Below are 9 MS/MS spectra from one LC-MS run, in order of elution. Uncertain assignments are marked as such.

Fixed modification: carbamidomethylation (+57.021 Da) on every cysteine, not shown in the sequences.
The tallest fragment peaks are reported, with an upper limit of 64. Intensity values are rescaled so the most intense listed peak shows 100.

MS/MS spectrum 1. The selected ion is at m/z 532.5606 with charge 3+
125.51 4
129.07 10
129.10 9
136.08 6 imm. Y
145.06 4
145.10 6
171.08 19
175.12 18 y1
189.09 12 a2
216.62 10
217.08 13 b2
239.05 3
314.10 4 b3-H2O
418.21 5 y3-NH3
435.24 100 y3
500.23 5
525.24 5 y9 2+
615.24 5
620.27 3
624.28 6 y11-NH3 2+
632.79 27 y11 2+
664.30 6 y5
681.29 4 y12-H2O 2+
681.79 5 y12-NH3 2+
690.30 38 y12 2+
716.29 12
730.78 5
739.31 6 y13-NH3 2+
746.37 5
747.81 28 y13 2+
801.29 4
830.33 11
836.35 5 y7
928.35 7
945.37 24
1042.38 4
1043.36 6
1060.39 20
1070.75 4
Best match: TDDNTGRGDNDPYR, almost certain
Mods: none
Molecular formula: C62H94N22O28
Bonds covered: 8 of 13
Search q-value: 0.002

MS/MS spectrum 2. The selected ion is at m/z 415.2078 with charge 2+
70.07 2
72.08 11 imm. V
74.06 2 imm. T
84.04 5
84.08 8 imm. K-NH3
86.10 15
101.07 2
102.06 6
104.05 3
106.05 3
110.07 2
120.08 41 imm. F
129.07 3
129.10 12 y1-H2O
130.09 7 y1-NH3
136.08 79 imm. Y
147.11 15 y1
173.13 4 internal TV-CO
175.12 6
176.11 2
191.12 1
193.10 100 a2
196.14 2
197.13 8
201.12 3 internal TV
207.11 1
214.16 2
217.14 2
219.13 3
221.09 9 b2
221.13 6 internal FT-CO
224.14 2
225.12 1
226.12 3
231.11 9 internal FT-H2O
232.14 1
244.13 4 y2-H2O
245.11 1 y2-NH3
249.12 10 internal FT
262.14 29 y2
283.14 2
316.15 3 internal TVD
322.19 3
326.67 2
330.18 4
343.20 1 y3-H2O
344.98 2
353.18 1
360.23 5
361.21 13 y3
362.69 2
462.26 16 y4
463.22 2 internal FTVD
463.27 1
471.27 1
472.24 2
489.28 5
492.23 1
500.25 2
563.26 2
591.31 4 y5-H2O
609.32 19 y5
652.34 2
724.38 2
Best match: GYFTVDK, highly likely
Mods: none
Molecular formula: C39H56N8O12
Bonds covered: 5 of 6
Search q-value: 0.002

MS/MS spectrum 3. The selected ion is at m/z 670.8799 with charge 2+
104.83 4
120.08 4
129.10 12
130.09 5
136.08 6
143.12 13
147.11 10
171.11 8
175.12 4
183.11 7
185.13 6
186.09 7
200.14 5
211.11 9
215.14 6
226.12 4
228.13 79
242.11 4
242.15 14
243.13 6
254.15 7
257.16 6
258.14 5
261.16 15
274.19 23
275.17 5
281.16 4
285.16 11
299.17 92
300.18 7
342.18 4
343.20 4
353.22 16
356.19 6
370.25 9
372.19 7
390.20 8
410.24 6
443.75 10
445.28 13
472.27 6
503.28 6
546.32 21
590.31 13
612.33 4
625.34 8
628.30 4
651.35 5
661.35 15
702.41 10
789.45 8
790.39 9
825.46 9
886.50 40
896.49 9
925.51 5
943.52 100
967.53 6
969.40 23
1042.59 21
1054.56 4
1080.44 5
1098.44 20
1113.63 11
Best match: unidentified

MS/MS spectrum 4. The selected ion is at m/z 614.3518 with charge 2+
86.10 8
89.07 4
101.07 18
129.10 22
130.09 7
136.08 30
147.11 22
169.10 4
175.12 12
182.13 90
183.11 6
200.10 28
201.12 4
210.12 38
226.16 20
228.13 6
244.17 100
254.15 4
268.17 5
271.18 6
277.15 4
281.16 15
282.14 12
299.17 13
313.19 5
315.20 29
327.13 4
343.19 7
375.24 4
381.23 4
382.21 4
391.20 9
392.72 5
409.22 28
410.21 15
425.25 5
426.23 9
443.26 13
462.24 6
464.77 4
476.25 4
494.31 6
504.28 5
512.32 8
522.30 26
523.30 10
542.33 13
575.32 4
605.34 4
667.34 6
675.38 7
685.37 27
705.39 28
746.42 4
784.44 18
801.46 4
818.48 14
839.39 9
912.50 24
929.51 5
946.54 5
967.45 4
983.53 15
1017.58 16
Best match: no reliable match

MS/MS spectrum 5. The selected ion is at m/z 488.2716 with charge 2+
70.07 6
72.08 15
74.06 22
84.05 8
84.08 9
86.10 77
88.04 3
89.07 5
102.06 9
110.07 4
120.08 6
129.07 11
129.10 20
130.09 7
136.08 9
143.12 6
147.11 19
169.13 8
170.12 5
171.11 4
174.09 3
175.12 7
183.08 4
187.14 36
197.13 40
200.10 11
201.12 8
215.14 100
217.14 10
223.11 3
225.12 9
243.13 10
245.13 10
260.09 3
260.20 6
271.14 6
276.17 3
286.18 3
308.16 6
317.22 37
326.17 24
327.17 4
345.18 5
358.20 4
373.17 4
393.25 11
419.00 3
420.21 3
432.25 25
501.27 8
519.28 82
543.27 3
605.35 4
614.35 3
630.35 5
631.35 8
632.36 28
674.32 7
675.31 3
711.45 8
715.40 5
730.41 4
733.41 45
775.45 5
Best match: unknown

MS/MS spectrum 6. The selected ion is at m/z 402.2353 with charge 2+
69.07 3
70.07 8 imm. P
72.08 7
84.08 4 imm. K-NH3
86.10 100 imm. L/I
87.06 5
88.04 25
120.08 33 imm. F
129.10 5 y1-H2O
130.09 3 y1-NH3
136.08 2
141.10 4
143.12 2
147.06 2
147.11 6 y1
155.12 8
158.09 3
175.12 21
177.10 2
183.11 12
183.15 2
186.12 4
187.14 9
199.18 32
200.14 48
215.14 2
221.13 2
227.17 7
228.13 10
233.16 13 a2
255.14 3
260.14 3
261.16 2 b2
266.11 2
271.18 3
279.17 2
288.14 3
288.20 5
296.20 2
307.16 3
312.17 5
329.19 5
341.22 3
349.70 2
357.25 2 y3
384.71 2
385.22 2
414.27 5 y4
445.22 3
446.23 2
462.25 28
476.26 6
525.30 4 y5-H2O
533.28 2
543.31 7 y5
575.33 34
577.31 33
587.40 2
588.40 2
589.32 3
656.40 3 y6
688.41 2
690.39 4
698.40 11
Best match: FLEGPLK, highly likely
Mods: none
Molecular formula: C39H62N8O10
Bonds covered: 5 of 6
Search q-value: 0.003

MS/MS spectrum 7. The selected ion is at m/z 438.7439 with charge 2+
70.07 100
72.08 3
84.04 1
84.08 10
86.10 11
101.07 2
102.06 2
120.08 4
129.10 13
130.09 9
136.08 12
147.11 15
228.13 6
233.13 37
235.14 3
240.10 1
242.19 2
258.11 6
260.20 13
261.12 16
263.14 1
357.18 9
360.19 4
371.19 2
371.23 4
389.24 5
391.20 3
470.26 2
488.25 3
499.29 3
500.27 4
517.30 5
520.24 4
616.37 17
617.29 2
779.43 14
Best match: unassigned

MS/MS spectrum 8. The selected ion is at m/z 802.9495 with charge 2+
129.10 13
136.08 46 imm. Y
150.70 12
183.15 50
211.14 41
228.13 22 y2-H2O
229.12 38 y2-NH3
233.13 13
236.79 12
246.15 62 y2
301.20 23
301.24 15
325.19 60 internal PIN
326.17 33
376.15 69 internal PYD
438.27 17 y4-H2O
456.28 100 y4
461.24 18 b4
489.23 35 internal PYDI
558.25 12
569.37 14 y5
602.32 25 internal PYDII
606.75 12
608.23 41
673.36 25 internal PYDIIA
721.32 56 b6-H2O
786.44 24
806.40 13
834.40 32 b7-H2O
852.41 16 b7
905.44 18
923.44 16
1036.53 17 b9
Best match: ISYPYDIIALPINL, highly likely
Mods: none
Molecular formula: C78H121N15O21
Bonds covered: 5 of 13
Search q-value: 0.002

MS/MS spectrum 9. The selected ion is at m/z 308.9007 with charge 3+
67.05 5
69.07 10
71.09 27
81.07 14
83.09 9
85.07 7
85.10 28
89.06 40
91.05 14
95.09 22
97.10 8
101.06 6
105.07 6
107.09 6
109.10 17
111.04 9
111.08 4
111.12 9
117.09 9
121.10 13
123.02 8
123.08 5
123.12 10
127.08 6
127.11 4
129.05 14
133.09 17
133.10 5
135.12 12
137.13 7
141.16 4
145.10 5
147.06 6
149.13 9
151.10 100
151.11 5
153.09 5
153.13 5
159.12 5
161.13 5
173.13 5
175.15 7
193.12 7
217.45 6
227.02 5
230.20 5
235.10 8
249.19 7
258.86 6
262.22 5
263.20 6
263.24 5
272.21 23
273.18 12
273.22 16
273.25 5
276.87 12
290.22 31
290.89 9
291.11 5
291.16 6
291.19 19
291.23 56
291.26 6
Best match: unassigned

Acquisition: Organism of origin: Segatella baroniae B14. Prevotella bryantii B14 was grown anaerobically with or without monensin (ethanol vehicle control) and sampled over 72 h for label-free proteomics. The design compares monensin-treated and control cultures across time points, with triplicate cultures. Recorded for this sample: strain: B14; material: cells; medium: M2-B. Digestion was done with trypsin. MS instrument: Q Exactive HF | fragmentation: HCD.